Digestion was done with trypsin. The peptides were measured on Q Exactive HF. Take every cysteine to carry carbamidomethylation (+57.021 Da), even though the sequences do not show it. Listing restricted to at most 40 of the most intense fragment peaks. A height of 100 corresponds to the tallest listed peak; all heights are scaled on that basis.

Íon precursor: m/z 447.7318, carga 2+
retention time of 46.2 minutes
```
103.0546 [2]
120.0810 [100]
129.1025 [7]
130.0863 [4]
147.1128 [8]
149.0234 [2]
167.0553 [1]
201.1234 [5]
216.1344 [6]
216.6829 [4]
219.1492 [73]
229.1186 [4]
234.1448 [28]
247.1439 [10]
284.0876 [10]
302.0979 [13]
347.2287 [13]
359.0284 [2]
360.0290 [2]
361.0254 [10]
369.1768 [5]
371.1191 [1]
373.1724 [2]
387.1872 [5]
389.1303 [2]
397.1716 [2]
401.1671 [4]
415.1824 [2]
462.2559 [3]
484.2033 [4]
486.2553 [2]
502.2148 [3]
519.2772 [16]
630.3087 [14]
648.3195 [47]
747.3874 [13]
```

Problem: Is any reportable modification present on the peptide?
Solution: No reportable modification.

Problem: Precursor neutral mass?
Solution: 893.449 Da, i.e. (m/z − 1.00728) × 2.

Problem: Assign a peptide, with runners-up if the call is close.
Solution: FVEGDISK
Match probability: 0.99

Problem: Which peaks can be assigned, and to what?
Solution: 120.08 (immonium F); 129.10 (y1-H2O+); 130.09 (y1-NH3+); 147.11 (y1+); 201.12 (internal-IS); 216.13 (y2-H2O+); 219.15 (a2+); 229.12 (internal-VE); 234.14 (y2+); 247.14 (b2+); 284.09 (internal-EGD-H2O); 302.10 (internal-EGD); 347.23 (y3+); 373.17 (internal-GDIS); 401.17 (internal-VEGD); 415.18 (internal-EGDI); 462.26 (y4+); 519.28 (y5+); 630.31 (y6-H2O+); 648.32 (y6+); 747.39 (y7+)

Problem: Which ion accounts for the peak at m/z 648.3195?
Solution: m/z 648.3195 corresponds to y6+, i.e. the last 6 residues (EGDISK), charge 1+.

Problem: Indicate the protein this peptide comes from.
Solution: High affinity branched-chain amino acid ABC transporter, ATP-binding protein (NAMH_0211, B9L7M6, Nautilia profundicola), residues 59 to 66.